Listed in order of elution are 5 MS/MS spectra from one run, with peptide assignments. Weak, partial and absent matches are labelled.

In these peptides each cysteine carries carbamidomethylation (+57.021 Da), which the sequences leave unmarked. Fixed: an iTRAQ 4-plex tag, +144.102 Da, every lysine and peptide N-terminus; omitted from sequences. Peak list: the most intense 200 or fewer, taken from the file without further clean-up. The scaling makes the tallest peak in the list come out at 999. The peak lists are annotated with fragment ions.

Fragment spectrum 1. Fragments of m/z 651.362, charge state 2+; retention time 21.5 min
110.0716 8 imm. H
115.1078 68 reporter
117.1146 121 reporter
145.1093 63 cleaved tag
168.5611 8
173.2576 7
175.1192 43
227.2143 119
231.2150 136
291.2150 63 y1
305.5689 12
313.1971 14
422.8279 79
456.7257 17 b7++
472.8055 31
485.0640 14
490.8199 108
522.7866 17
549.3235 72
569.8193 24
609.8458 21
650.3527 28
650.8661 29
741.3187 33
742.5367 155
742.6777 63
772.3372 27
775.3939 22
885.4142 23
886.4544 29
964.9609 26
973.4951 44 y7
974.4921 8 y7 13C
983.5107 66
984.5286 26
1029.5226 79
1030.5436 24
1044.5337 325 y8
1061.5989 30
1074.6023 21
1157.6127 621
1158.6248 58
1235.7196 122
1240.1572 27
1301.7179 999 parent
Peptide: IASHAEHVK with a sodium ion in place of a proton (+21.982 Da) (unlocalised)
Conf.: low

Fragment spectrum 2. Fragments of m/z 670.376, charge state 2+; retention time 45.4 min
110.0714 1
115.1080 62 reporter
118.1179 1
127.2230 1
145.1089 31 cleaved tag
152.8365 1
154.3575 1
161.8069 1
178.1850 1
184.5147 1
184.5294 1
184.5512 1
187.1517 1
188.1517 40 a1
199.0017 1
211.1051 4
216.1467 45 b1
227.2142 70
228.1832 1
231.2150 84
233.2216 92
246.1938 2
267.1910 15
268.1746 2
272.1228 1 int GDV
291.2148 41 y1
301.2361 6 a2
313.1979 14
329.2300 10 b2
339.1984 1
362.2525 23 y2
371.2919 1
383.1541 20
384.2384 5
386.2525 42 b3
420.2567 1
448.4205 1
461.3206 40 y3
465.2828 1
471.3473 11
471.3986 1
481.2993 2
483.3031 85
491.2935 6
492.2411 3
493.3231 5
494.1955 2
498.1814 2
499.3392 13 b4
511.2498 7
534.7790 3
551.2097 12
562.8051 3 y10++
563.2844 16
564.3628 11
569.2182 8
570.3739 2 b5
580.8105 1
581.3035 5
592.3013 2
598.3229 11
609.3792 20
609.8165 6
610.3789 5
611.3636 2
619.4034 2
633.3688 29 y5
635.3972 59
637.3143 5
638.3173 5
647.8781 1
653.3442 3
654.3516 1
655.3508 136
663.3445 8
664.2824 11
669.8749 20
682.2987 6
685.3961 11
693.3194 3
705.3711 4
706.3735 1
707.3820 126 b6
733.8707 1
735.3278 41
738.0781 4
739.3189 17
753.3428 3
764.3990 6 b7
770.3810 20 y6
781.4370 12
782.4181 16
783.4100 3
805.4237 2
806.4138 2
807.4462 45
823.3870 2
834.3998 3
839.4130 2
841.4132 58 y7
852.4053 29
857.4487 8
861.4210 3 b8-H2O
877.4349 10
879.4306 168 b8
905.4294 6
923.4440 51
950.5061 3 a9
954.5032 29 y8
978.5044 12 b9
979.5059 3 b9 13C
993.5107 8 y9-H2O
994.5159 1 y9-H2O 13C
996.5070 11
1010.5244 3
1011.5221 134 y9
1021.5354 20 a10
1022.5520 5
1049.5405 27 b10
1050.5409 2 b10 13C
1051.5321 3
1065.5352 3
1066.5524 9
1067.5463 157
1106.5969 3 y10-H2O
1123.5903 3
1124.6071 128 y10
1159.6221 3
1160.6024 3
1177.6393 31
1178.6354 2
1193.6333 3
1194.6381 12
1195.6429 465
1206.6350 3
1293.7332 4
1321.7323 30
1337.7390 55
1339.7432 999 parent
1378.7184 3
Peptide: ALGIADGDVAK with a sodium ion in place of a proton (+21.982 Da); the site is not settled
Conf.: fairly high

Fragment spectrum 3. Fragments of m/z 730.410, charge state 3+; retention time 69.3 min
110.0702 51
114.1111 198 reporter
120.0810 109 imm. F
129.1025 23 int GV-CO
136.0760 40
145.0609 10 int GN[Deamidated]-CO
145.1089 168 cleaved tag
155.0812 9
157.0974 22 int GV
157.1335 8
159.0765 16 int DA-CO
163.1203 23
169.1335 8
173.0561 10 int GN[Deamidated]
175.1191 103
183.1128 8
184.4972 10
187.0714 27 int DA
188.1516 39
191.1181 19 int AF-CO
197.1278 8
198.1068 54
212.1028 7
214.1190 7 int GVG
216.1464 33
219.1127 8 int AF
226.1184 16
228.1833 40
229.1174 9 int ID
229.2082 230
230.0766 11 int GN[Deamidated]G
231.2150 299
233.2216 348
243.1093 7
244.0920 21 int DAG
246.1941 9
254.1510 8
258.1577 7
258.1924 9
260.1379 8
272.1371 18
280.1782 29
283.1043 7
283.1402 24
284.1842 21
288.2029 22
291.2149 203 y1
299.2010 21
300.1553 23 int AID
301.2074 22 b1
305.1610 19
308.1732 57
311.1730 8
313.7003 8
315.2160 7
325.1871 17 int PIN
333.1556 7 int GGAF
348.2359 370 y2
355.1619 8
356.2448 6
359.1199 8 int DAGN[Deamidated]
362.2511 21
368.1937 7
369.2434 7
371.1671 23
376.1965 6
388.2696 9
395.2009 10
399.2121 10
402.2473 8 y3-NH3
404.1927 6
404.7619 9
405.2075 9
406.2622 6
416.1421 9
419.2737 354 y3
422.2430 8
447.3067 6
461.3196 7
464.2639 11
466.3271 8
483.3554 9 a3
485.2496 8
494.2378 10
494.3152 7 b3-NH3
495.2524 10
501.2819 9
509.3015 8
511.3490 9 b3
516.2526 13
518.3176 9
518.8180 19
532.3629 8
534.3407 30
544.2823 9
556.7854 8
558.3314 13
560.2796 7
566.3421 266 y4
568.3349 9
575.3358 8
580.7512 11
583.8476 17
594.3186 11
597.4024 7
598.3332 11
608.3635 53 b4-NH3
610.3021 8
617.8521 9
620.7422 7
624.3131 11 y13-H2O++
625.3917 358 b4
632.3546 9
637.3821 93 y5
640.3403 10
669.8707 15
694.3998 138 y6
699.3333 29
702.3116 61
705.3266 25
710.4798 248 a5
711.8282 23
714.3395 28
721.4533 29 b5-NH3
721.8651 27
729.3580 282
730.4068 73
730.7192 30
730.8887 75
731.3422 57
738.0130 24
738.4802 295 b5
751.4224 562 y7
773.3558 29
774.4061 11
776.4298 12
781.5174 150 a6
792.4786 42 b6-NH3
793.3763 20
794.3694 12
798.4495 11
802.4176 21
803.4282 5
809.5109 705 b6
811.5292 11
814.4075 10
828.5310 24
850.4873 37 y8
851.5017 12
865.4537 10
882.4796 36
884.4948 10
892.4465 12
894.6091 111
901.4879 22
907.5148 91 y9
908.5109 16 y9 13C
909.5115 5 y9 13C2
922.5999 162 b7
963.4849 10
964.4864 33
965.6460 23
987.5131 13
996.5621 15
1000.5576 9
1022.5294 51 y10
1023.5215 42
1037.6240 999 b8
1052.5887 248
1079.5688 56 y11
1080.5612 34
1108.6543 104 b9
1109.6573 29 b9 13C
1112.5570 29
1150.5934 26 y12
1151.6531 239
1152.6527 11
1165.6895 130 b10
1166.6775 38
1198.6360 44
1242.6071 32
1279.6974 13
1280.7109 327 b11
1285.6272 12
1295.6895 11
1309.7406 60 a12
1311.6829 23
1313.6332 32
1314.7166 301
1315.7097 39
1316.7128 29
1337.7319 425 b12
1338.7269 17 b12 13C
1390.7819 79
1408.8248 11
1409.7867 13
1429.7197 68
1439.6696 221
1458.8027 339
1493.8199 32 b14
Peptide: RPINIAIDAGN[Deamidated]GVGGAFAGK with an M+2 precursor
Conf.: fairly high
Chemical formula: C91[13C]6H159N27[15N]2O28
Bonds covered: 18 of 19
Order not fixed by the main ion series: P2-I3

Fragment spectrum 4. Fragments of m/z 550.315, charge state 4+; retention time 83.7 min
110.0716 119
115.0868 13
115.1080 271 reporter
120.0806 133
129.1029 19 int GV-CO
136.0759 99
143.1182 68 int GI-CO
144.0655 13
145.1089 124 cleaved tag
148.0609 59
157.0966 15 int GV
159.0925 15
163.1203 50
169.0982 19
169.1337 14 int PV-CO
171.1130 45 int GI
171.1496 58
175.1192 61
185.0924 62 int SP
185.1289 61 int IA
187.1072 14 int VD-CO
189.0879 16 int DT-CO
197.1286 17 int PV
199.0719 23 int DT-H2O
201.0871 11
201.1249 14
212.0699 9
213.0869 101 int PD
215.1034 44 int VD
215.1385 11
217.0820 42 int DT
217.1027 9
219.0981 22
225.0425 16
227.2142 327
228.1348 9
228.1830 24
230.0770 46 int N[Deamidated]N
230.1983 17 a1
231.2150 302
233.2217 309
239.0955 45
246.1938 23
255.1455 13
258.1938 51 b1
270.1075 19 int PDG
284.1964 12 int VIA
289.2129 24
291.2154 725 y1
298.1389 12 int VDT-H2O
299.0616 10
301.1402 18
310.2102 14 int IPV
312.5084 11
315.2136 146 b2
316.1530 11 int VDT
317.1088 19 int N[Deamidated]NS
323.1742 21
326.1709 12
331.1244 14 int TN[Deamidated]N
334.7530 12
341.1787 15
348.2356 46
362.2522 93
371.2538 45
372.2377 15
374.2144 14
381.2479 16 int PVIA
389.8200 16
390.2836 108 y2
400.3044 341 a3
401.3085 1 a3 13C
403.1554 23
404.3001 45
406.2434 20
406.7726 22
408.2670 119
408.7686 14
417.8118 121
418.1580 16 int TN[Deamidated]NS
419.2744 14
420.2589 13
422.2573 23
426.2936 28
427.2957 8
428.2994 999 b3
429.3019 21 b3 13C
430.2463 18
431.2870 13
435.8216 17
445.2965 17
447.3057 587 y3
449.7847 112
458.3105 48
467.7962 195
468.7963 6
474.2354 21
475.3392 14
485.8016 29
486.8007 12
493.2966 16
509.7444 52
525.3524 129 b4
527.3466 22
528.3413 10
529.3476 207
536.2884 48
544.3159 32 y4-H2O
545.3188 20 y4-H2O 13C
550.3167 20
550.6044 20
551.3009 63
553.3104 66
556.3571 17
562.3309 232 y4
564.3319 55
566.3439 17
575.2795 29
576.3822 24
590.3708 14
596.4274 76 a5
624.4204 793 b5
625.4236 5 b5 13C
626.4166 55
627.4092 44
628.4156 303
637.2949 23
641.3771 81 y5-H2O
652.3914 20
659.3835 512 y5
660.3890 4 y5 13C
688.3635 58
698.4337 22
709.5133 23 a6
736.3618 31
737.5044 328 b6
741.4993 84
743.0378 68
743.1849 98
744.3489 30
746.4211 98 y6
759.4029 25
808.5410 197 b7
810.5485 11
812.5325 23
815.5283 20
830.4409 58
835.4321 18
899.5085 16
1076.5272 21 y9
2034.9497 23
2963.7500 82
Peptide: LGIPVIAVVDTN[Deamidated]NSPDGVK with an M+1 precursor
Conf.: low
Other possibilities: LGIPVIAVVDTNN[Deamidated]SPDGVK with an M+1 precursor (low)

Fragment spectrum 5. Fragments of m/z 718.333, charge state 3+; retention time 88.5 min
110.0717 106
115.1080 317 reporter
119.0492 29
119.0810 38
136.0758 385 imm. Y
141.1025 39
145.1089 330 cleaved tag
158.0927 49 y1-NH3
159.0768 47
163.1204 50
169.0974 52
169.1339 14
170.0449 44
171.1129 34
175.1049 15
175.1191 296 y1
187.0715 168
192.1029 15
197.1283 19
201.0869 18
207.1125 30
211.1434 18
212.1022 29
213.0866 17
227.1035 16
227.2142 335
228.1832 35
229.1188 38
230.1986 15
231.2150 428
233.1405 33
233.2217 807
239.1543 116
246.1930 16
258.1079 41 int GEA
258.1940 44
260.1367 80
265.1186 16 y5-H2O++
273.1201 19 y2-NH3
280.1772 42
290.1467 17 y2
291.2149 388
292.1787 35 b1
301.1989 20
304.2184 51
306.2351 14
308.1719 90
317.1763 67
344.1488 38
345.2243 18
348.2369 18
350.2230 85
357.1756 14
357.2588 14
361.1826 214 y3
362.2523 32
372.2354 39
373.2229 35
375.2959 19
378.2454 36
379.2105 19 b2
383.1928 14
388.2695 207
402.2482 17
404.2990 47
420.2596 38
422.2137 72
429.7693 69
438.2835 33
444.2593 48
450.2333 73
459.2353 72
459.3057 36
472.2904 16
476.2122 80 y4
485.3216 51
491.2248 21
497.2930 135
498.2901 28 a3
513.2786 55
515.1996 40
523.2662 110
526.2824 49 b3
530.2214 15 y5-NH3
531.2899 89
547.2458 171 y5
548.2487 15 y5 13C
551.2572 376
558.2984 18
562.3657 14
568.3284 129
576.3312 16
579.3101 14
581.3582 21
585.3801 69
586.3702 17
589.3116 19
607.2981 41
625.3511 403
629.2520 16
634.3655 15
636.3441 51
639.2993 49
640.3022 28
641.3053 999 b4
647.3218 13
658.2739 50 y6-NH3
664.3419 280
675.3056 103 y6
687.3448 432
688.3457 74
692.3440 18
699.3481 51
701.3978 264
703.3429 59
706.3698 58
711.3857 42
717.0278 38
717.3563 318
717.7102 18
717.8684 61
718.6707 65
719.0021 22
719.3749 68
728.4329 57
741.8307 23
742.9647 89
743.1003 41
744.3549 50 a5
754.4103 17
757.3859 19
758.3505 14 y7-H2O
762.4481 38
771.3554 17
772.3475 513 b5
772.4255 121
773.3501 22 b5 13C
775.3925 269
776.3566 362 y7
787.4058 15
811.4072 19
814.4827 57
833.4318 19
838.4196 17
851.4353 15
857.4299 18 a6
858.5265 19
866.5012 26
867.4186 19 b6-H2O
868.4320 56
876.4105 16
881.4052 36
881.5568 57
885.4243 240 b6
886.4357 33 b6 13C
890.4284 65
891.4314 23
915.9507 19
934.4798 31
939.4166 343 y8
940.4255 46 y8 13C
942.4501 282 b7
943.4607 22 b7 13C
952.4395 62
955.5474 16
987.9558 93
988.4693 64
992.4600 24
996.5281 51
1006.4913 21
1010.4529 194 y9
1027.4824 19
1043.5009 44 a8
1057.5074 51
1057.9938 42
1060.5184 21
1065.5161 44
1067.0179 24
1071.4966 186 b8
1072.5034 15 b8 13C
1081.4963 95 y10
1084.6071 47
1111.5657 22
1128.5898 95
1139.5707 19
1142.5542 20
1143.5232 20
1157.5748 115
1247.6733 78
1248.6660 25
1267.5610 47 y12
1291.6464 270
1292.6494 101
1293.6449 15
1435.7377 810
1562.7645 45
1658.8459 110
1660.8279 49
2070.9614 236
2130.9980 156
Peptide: FSFDMLGEAAYTQADADR with an M+1 precursor
Conf.: high
Chemical formula: C91[13C]3H138N23[15N]O32S
Bonds covered: 17 of 17
Order not fixed by the main ion series: none

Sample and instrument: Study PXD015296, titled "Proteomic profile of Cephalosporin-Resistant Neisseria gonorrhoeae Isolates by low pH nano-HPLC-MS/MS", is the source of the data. The sample comes from Neisseria gonorrhoeae. Experimental condition: material: cells; medium: GC agar; time: 20 h growth; extract: whole-cell lysate, tryptic peptides; itraq channels: reference strain ATCC 49226 (114) and three cephalosporin-resistant clinical isolates (115, 116, 117). Digestion was done with trypsin. Data were collected on Q Exactive.